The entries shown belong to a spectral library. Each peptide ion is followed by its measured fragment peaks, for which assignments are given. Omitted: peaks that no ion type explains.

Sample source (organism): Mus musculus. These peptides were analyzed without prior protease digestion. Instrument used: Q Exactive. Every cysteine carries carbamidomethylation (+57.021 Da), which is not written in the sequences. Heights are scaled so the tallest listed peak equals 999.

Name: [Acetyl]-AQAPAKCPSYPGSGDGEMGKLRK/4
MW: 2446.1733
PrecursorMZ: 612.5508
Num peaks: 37
102.056 29 immonium E
104.053 18 immonium M
114.055 78 b_1
129.102 227 y_1-H2O
133.043 20 immonium C(cam)
136.076 217 immonium Y
155.081 38 PG internal
169.097 23 AP internal
185.092 22 PS internal
214.118 26 a_2
240.134 20 APA internal
242.113 270 b_2
297.192 46 PAK internal
313.151 84 b_3
414.161 48 PGSGD internal
457.222 45 PAKC internal
601.414 38 y_5
609.333 20 b_6
641.305 34 PAKCPS internal
712.350 17 y_20+++
732.461 48 y_6
769.362 52 b_7
918.520 114 y_8
919.927 37 y_17++
935.440 104 b_9-H2O
953.449 19 b_9
1090.573 41 y_10
1177.604 88 y_11
1234.621 190 y_12
1313.662 140 y_13-H2O
1331.664 999 y_13
1494.735 82 y_14
1660.794 25 y_16-H2O
1678.821 164 y_16
1966.953 34 y_18
2135.035 262 y_20
2206.086 78 y_21
Confidence: very strong, 99%

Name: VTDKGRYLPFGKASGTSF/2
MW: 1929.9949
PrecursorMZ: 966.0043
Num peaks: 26
430.244 13 PFGK internal
569.255 11 y_6
657.366 15 b_6
754.369 25 y_8
820.430 22 b_7
905.518 46 a_8
933.512 144 b_8
998.492 83 y_10
1149.646 19 a_10
1177.634 40 b_10
1234.661 17 b_11
1362.750 88 b_12
1415.775 59 b_13-H2O
1433.787 85 b_13
1487.762 16 y_14
1502.798 16 b_14-H2O
1520.817 48 b_14
1577.832 34 b_15
1597.843 13 y_15-H2O
1615.856 116 y_15
1660.877 20 b_16-H2O
1678.891 57 b_16
1730.878 25 y_16
1747.920 22 b_17-H2O
1765.920 53 b_17
1930.995 999 precursor
Confidence: very strong, 99%